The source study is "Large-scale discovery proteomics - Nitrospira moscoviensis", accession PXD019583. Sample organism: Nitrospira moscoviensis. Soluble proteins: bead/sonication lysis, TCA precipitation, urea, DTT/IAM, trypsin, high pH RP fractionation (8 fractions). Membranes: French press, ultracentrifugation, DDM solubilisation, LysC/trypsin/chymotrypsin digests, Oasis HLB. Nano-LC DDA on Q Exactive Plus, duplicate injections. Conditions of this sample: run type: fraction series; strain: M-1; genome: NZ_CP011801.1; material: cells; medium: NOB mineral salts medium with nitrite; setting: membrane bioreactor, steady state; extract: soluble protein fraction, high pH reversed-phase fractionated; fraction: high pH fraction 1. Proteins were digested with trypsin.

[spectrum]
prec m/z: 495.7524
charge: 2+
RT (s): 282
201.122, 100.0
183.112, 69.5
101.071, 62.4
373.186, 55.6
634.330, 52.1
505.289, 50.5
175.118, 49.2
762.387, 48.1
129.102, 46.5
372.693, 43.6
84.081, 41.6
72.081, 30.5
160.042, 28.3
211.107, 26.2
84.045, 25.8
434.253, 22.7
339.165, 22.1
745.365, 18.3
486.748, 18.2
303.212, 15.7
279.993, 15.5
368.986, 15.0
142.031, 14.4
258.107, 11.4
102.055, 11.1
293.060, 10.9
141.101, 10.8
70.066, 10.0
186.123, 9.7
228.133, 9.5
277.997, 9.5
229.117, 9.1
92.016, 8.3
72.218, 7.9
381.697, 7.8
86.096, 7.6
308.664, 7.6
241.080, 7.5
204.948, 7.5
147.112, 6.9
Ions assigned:
m/z 175.12: y1 +R
m/z 303.21: y2 +K
m/z 434.25: y3 +M
m/z 505.29: y4 +A
m/z 634.33: y5 +E
m/z 762.39: y6 +Q
m/z 381.70: y6^2
m/z 229.12: b2 +EV
m/z 308.66: y5-H2O^2
m/z 745.37: y6-NH3
m/z 372.69: y6-H2O^2
m/z 373.19: y6-NH3^2
m/z 211.11: b2-H2O
m/z 339.17: b3-H2O
m/z 102.06: a1
m/z 201.12: a2
m/z 486.75: precursor-H2O^2
m/z 228.13: VQ internal
m/z 258.11: QE internal
m/z 72.08: imm. V
m/z 84.05: imm. E-H2O
m/z 84.08: imm. K-NH3
m/z 101.07: imm. Q
Candidates:
1. EVQEAMKR (0.99)
Modifications: none; Molecular formula: C40H71N13O14S; Theoretical neutral mass: 989.4964 Da; Error: -6.2 ppm; Intensity explained: 72%; Protein match: Chaperone protein DnaK (dnaK, A0A0K2GDF1); Species: Nitrospira moscoviensis